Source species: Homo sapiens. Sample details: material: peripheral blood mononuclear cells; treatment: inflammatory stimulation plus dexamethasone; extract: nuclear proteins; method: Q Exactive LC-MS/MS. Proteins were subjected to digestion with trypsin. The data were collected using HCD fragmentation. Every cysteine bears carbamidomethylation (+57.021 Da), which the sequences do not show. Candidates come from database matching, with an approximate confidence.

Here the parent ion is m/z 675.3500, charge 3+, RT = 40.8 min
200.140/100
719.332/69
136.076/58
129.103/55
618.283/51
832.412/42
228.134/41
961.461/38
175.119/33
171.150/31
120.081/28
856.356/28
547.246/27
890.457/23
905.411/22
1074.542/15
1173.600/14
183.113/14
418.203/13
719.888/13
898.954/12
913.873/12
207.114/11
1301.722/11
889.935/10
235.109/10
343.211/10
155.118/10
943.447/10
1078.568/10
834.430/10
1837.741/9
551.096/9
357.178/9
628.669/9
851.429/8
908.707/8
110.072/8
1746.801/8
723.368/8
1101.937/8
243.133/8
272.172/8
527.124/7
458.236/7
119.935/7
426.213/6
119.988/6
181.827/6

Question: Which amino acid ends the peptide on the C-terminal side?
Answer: Arginine (R)

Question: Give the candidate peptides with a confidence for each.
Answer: NLETQHKVLELTAENER
Certainty: very strong, 99%
Lower-ranked matches: none found

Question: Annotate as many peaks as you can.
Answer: H immonium 110.072 | y1 175.119 | a2 200.140 | b2 228.134 | internal LE 243.133 | b3 357.178 | y3 418.203 | y4 547.246 | y5 618.283 | y6 719.332 | y12^2+ 719.888 | y7 832.412 | y14^2+ 834.430 | b7 851.429 | y15-NH3^2+ 890.457 | y15^2+ 898.954 | y8-H2O 943.447 | y8 961.461 | y9 1074.542 | y10 1173.600 | y11 1301.722

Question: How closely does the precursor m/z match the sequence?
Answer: The deviation from the calculated m/z of 675.3518 is -2.6 ppm.

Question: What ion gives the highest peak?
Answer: m/z 200.140 corresponds to a2, i.e. the first 2 residues (NL), charge 1+, minus CO.

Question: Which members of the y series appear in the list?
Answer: y1, y3, y4, y5, y6, y7, y8, y9, y10, y11, y12, y14 and y15.

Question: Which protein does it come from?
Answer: CCAAT/enhancer-binding protein beta (CEBPB, P17676), residues 296 to 312.